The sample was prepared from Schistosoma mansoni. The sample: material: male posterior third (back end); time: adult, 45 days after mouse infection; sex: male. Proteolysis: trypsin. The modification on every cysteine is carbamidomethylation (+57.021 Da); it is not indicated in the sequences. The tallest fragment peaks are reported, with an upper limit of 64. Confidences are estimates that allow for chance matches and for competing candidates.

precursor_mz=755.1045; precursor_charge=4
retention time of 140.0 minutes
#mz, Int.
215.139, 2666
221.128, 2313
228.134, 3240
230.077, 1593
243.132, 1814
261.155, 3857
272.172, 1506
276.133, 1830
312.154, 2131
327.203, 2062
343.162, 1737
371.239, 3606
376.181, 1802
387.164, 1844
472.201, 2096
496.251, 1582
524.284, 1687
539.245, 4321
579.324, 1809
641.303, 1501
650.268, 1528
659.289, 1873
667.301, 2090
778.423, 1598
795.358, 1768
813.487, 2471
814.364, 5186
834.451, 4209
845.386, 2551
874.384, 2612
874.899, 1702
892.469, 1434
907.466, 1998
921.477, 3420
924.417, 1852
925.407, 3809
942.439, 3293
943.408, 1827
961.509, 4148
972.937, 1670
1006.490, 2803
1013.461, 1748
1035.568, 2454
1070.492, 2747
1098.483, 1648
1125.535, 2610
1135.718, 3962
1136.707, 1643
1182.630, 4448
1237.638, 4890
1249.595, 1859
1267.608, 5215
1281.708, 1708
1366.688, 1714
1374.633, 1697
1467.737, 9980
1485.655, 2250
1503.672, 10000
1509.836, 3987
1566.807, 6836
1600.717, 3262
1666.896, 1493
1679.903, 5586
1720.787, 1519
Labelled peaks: y2 261.16, y3 376.18, b5 496.25, y4 539.25, b6-H2O 641.30, y5-NH3 650.27, y5 667.30, y6 814.36, b7 845.39, b15++ 874.38, y7-H2O 924.42, y7-NH3 925.41, y7 942.44, b17-H2O++ 972.94, y9-NH3 1125.54, b12 1374.63, b13-H2O 1485.66, b13 1503.67, b14 1600.72
Leading candidate: AVTHSYWASFSHEPFQSIQFQYDNK
Certainty: 99%
Chemical formula: C140H189N35O41; Precursor mass error: +3.6 ppm; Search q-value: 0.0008; From protein: Antigen Sm21.7 (SM21.7, P32070); Position in protein: 150-174; Neutral mass: 3016.389 Da; Cleavage: one end was not made by the enzyme